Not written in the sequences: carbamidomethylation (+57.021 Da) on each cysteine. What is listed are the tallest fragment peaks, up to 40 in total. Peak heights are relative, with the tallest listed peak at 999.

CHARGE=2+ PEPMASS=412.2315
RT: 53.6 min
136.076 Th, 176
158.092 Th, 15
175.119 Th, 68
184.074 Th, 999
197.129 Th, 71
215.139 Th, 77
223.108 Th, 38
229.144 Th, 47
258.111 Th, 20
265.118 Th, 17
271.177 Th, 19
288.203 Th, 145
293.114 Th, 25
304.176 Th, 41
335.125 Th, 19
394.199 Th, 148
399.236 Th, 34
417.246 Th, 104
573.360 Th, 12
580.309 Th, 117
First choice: SYAILEK
Probability: 0.60
Next best: another sequence or form (prob. 0.40)
Neutral mass: 822.448 Da
Annotated peaks:
136.076 Th, 176 <immonium Y>
158.092 Th, 15 <?>
175.119 Th, 68 <?>
184.074 Th, 999 <?>
197.129 Th, 71 <?>
215.139 Th, 77 <?>
223.108 Th, 38 <a2>
229.144 Th, 47 <?>
258.111 Th, 20 <?>
265.118 Th, 17 <?>
271.177 Th, 19 <?>
288.203 Th, 145 <?>
293.114 Th, 25 <?>
304.176 Th, 41 <?>
335.125 Th, 19 <?>
394.199 Th, 148 <?>
399.236 Th, 34 <?>
417.246 Th, 104 <?>
573.360 Th, 12 <y5>
580.309 Th, 117 <?>

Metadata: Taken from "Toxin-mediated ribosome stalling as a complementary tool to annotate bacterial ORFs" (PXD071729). The sample comes from Mycobacterium tuberculosis H37Rv. Proteins were cut into peptides with trypsin. The measurements were made on Orbitrap Eclipse.